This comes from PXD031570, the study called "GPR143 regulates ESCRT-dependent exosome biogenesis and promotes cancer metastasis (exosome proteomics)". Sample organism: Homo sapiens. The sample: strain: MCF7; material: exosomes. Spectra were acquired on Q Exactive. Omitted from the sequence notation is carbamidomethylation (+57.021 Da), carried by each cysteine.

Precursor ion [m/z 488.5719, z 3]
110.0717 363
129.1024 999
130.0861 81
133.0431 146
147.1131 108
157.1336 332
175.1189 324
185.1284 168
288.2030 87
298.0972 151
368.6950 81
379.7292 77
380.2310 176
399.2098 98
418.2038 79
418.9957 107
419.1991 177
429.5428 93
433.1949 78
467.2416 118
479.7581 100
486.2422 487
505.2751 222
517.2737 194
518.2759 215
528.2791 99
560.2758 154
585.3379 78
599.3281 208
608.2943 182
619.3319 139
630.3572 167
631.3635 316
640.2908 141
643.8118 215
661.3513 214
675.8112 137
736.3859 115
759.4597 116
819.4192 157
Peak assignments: 175.1189: y1+ +R; 399.2098: y3+ +SH; 486.2422: y4+ +S; 599.3281: y5+ +L; 736.3859: y6+ +H; 368.6950: y6++; 560.2758: y9++ +HVM[Oxidation]; 640.2908: y10++ +C; 675.8112: y11++ +A; 185.1284: b2+ +LA; 433.1949: b7++; 819.4192: y7-CH4SO+; 528.2791: y9-CH4SO++; 608.2943: y10-CH4SO++; 643.8118: y11-CH4SO++; 157.1336: a2+; 467.2416: p-CH4SO+++; 110.0717: Imm-H; 133.0431: Imm-C(cam)
Best candidate: LACHVM[Oxidation]HLSSHR
Confidence in the match: high
Other candidates: none close
Formula: C60H98N22O17S2 | Mass error: +1.2 ppm | Protein match: tRNA (34-2'-O)-methyltransferase regulator WDR6 (WDR6, Q9NNW5) | Order taken from the database: H4-M6, S10-H11